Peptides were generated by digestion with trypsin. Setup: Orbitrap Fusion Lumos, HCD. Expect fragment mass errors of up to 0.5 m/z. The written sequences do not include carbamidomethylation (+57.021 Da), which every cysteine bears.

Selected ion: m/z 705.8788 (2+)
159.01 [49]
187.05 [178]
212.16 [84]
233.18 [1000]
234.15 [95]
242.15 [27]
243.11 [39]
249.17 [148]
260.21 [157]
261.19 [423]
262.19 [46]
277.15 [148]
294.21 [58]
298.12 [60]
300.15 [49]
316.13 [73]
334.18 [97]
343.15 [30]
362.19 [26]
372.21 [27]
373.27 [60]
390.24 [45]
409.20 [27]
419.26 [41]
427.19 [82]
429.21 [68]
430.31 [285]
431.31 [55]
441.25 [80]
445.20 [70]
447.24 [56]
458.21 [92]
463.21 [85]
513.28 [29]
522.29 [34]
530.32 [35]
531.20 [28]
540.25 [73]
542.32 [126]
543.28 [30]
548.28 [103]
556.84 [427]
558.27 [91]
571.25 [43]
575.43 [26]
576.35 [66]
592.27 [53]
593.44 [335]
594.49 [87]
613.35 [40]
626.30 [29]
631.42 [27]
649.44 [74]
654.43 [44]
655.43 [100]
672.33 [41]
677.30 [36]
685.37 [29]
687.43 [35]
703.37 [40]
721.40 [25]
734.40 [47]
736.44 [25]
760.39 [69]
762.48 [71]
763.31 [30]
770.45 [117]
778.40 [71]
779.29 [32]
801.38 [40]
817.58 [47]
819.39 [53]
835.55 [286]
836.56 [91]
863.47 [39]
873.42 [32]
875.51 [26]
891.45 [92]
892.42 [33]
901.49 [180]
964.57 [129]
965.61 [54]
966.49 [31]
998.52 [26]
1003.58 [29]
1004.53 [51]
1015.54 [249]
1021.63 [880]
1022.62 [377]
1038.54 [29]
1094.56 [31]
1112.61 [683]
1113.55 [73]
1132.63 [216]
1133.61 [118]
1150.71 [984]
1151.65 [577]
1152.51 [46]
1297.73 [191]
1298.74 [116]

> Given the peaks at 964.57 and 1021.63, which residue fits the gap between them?
Observed difference: 57.06. Matching residue: glycine (G). Residue mass: 57.02.

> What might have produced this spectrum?
LFEGEELYGILK (prob. 99%)

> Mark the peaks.
a2 233.18, y2 260.21, b2 261.19, a3 362.19, b3-H2O 372.21, b3 390.24, a4 419.26, b4-H2O 429.21, y4 430.31, y4 isotope 431.31, b4 447.24, a5 548.28, b5-H2O 558.27, y5-H2O 575.43, y5 593.44, y5 isotope 594.49, y11++ 649.44, b6-H2O 687.43, y7-H2O 817.58, y7 835.55, y7 isotope 836.56, y8 964.57, y8 isotope 965.61, y9-H2O 1003.58, y9 1021.63, y9 isotope 1022.62, b9 1038.54, y10-H2O 1132.63, y10 1150.71, y11 1297.73, y11 isotope 1298.74

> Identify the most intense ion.
The peak at m/z 233.18 comes from a2, that is, the first 2 residues (LF), charge 1+, minus CO.